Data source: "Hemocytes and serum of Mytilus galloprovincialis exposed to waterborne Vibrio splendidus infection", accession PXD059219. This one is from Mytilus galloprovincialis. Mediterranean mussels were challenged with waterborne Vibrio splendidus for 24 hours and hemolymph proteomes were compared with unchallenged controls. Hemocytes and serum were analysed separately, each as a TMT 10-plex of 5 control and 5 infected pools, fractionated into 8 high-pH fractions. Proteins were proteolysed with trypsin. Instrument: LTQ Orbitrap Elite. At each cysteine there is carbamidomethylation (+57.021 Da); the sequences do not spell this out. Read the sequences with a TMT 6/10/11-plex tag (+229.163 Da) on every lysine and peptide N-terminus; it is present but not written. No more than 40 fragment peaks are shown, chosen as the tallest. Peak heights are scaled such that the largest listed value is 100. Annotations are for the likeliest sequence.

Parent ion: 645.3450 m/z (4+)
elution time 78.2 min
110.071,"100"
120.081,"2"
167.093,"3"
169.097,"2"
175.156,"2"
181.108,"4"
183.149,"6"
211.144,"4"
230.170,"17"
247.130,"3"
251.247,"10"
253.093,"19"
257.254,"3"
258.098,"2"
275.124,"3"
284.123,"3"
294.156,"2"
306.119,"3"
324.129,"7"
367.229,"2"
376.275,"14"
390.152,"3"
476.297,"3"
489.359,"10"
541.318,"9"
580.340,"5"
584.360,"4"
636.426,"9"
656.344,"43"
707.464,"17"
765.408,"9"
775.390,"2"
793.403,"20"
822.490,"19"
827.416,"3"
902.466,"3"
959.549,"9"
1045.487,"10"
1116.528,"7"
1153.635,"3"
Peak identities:
* 376.28 = y(1)
* 489.36 = y(2)
* 636.43 = y(3)
* 707.46 = y(4)
* 822.49 = y(5)
* 959.55 = y(6)
* 1153.64 = y(8)
* 541.32 = b(3)
* 656.34 = b(4)
* 793.40 = b(5)
* 1045.49 = b(7)
* 1116.53 = b(8)
* 775.39 = b(5)-H2O
* 765.41 = a(5)
* 169.10 = internal-AP
* 183.15 = internal-PI-CO
* 211.14 = internal-PI
* 247.13 = internal-HH-CO
* 253.09 = internal-DH
* 275.12 = internal-HH
* 284.12 = internal-DAP
* 294.16 = internal-VGH
* 324.13 = internal-HDA
* 390.15 = internal-DHH
* 110.07 = immonium H
* 120.08 = immonium F
* 230.17 = whole tag
Top candidate: PVDDHHDAPIVGHHDAFLK
Reliability: very strong, 99%
Modified residues: only the fixed ones | Calculated mass: 2577.3494 Da | Precursor mass error: +0.6 ppm | Share of listed intensity explained: 88% | Bond coverage: 12 of 18 | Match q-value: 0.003 | Residues whose order the peaks leave open: P1-D3, H6-D7, P9-V11, G12-H13